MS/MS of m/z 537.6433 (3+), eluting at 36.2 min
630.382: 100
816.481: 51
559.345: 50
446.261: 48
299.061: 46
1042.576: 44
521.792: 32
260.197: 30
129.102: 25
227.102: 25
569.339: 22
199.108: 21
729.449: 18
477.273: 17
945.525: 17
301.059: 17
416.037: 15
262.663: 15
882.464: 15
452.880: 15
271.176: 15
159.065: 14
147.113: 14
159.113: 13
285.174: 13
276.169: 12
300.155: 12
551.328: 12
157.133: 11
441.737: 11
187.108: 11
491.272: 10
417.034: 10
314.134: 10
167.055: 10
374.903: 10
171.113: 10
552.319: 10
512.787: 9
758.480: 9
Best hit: KKNPTPESVAIGELK (prob. 99%)
Calculated monoisotopic mass: 1609.9039 Da; Organism: Homo sapiens; Order not shown by the fragments: N3-T5, G12-E13
Annotated peaks: 129.102 [b2++] | 147.113 [y1] | 159.113 [int(SV-CO)] | 171.113 [int(VA)] | 187.108 [int(SV)] | 199.108 [int(PT)] | 227.102 [int(PE)] | 260.197 [y2] | 276.169 [b5-H2O++] | 285.174 [b5++] | 300.155 [int(IGE)] | 314.134 [int(PES)] | 441.737 [b8++] | 446.261 [y4] | 491.272 [b9++] | 512.787 [y10-H2O++] | 521.792 [y10++] | 551.328 [b5-H2O] | 552.319 [b5-NH3] | 559.345 [y5] | 569.339 [b5] | 630.382 [y6] | 729.449 [y7] | 816.481 [y8] | 882.464 [b8] | 945.525 [y9] | 1042.576 [y10]

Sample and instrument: The analysed material came from Homo sapiens. Enzyme: trypsin. How were the ions fragmented? By HCD.